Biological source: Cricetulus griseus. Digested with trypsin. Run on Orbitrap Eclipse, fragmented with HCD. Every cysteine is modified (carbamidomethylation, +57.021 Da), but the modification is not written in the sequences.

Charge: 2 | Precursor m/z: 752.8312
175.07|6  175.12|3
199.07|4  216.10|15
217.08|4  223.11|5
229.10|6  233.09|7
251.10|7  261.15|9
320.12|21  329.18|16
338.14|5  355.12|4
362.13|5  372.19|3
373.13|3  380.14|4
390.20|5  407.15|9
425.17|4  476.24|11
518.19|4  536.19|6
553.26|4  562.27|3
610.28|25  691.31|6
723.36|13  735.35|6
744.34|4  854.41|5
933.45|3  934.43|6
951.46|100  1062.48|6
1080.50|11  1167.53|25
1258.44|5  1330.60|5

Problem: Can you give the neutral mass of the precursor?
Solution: (m/z − 1.00728) × 2 = 1503.648 Da.

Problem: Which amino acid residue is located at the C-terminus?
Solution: It is lysine (K).

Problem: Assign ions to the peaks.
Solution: 261.15: y2+ | 390.20: y3+ | 553.26: y4+ | 610.28: y5+ | 723.36: y6+ | 854.41: y7+ | 951.46: y8+ | 476.24: y8++ | 1080.50: y9+ | 1167.53: y10+ | 1330.60: y11+ | 175.07: b2+ | 338.14: b3+ | 425.17: b4+ | 372.19: y3-H2O+ | 933.45: y8-H2O+ | 934.43: y8-NH3+ | 1062.48: y9-H2O+ | 320.12: b3-H2O+ | 407.15: b4-H2O+ | 536.19: b5-H2O+ | 199.07: int SE-H2O | 217.08: int SE | 223.11: int SY-CO | 229.10: int PM | 233.09: int SY-H2O | 251.10: int SY | 362.13: int YSE-H2O | 380.14: int YSE | 562.27: int PMIGY | 691.31: int PMIGYE

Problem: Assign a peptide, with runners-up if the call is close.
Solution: SSYSEPMIGYENK
Confidence in the match: very strong, 99%

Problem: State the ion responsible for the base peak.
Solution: The peak at m/z 951.46 is y8+: the last 8 residues (PMIGYENK), charge 1+.

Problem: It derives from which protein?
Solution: Galectin-3-binding protein (Lgals3bp, G3H3E4), residues 498 to 510.